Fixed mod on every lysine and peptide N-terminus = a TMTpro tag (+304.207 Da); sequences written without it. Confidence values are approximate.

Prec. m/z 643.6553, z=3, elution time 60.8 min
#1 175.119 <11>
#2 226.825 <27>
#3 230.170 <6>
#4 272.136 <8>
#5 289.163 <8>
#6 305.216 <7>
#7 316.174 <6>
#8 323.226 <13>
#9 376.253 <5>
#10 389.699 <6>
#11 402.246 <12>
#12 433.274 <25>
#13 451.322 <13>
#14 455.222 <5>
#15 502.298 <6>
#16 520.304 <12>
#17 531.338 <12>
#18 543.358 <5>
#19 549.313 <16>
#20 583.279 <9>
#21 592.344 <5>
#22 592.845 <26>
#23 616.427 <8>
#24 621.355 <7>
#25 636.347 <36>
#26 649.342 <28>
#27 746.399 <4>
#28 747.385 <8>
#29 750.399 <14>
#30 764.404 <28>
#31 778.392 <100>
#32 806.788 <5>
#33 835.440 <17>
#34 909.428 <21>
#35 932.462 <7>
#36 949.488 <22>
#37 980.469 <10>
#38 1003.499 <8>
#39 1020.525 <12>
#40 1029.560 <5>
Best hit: QSEEMANAQSFLNR 99%
Elemental formula: C74[13C]7H130N22[15N]2O28S; Monoisotopic mass: 1927.9383 Da; Matched intensity: 73%; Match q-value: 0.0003; Stretches of unproven order: none
Annotated peaks:
y1: 175.119
y2-17: 272.136
y2: 289.163
tag ion: 305.216
y3: 402.246
b1: 433.274
b2-18: 502.298
b2: 520.304
y4: 549.313
a3: 621.355
y5: 636.347
b3: 649.342
y6-18: 746.399
y6-17: 747.385
a4: 750.399
y6: 764.404
b4: 778.392
y7: 835.440
b5: 909.428
y8-17: 932.462
y8: 949.488
b6: 980.469
y9-17: 1003.499
y9: 1020.525

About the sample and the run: Digestion: trypsin. The measurements were made on Orbitrap Fusion Lumos.